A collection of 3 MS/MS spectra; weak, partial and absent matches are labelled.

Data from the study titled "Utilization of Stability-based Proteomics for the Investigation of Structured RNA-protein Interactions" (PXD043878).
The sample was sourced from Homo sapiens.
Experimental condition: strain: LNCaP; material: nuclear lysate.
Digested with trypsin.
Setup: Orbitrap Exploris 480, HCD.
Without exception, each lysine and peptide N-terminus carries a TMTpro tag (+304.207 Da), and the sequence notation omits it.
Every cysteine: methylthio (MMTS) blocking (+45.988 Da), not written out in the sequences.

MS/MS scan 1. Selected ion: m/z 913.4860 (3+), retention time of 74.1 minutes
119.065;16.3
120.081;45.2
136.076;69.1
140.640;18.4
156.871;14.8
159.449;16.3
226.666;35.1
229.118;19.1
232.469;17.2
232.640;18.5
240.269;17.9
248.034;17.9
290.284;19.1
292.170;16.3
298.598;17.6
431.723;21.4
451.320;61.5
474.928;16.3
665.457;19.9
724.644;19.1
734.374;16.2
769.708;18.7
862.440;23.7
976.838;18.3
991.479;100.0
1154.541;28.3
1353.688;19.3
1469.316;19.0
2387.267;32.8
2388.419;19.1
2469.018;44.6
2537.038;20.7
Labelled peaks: -
Candidates, best first: none found
Observed mass: 2737.436 Da

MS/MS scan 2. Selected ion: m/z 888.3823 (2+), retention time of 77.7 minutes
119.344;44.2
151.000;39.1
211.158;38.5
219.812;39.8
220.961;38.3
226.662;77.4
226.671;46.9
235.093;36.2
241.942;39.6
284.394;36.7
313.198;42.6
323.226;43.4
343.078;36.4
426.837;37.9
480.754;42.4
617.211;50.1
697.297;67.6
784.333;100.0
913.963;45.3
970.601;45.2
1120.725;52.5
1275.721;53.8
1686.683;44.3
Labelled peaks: -
Candidates, best first: no confident match
Observed mass: 1774.750 Da

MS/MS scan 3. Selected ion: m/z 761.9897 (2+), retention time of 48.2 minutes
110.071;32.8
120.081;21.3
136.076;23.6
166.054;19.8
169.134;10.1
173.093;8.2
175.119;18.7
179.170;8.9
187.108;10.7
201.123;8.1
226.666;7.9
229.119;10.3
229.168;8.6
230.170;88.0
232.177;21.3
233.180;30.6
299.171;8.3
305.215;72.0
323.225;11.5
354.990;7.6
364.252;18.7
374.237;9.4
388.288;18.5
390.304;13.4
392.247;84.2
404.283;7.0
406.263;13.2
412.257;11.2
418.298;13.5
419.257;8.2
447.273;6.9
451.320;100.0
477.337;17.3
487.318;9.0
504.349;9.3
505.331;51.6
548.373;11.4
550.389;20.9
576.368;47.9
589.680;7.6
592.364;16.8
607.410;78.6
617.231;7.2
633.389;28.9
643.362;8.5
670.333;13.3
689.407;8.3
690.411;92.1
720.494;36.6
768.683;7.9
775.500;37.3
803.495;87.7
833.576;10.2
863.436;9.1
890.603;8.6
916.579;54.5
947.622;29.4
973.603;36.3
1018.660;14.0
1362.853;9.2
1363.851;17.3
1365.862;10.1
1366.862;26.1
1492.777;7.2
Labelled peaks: y1 +K (451.320), y5 (947.622), y6 +A (1018.660), b1 +L (418.298), b2 +S (505.331), b3 +A (576.368), b4 +N (690.411), b5 +I (803.495), b6 +L (916.579), b2-18 (487.318), a1 (390.304), a2 (477.337), a3 (548.373), a5 (775.500), internal ANI (299.171), internal ANIL (412.257), cleaved tag (305.215)
Candidates, best first: {"LSANILRK": 0.45, "LASNILRK": 0.20}
Observed mass: 1521.965 Da